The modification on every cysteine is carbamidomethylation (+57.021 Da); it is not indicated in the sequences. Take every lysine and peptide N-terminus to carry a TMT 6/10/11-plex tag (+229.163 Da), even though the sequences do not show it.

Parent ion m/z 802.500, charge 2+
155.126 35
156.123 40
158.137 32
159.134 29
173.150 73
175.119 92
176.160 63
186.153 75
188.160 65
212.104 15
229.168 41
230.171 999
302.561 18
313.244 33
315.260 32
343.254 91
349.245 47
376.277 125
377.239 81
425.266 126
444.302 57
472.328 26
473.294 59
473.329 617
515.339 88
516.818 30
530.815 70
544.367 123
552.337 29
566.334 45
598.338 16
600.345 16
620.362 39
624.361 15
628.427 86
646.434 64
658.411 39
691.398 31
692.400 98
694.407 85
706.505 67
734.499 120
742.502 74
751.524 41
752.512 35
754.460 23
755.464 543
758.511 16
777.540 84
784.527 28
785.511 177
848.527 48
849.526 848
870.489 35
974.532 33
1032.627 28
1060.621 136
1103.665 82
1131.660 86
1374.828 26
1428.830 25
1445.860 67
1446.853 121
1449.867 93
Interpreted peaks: 376.277 (y1); 473.329 (y2); 544.367 (y3); 658.411 (y4); 755.464 (y5); 870.489 (y6); 377.239 (b1); 734.499 (b2); 849.526 (b3); 1060.621 (b5); 530.815 (b5^2+); 1131.660 (b6); 566.334 (b6^2+); 349.245 (a1); 706.505 (a2); 1032.627 (a5); 1103.665 (a6); 212.104 (internal PN); 473.294 (internal KD); 230.171 (tag ion)
Likeliest peptide: FKDPNAPK
ID confidence: 0.90
Modified residues: only the fixed ones
Calculated monoisotopic mass: 1602.9702 Da
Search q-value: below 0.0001
Neutral mass: 1602.985 Da
Order not shown by the fragments: none

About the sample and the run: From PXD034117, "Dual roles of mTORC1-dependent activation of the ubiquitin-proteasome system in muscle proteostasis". The specimen is from Mus musculus. Recorded for this sample: material: skeletal muscle. Peptides were generated by digestion with trypsin. The spectra were recorded on Q Exactive HF.